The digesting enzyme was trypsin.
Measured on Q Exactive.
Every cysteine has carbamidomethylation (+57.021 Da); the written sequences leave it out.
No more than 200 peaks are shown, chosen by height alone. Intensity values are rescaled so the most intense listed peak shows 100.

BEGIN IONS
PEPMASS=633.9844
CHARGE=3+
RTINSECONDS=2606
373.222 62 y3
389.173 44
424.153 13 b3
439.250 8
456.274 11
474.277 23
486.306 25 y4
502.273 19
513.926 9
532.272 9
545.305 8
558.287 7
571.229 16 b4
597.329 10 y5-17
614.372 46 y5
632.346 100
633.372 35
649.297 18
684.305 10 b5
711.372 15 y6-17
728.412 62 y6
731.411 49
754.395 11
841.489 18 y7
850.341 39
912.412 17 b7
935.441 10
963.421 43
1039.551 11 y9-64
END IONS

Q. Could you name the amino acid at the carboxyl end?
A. Arginine [R].

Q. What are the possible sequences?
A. FM[Oxidation]EFLIDM[Oxidation]LNQLPTR, high

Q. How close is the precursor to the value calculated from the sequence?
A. Using the theoretical m/z of 633.9830, one obtains an error of +2.3 ppm.